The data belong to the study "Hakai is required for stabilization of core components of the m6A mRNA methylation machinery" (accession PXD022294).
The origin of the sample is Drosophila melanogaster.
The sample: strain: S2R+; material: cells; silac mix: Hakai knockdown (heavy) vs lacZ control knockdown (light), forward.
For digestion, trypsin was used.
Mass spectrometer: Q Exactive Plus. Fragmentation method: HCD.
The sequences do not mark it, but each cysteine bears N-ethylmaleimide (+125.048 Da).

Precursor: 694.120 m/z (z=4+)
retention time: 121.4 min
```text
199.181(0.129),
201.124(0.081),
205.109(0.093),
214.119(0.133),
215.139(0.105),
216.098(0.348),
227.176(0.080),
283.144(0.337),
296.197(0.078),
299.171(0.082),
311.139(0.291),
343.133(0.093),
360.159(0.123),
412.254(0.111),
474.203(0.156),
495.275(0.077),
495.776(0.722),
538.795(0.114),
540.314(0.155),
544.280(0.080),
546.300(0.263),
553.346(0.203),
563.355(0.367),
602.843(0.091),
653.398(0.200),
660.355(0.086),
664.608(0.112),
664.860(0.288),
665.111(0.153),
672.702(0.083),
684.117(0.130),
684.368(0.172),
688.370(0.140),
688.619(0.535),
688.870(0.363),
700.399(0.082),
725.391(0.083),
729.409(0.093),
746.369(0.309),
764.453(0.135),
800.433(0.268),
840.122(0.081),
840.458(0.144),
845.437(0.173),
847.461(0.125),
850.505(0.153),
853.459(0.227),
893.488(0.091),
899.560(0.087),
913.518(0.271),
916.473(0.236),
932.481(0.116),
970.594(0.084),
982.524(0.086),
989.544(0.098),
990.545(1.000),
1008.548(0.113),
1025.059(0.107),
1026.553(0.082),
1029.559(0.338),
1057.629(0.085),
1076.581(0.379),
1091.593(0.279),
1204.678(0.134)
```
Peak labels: y7 = 764.45, y8 +E = 893.49, y9 +P = 990.55, y9 2+ = 495.78, y10 +T = 1091.59, y10 2+ = 546.30, y11 +L = 1204.68, y11 2+ = 602.84, y15 2+ = 847.46, y17 2+ +WK(+8.01) = 1008.55, y17 3+ = 672.70, y19 3+ +AV = 729.41, y23 3+ = 853.46, b2 +TN = 216.10, b17-NH3 2+ = 932.48
Interpretation: TNSDGLAVWK(+8.01)DNFLLTPEGEK(+8.01)LSSK(+8.01) - 90%
PTMs: a heavy SILAC label on K10, a heavy SILAC label on K21 and a heavy SILAC label on K25
Molecular formula: C104[13C]18H193N25[15N]6O41
Calculated monoisotopic mass: 2772.4396 Da
Share of listed intensity explained: 32%
Bond coverage: 9 of 24
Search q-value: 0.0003
Measured neutral mass: 2772.451 Da
Order not fixed by the main ion series: T1-N2, S3-L6, A7-V8, W9-K10, D11-L14, G19-K25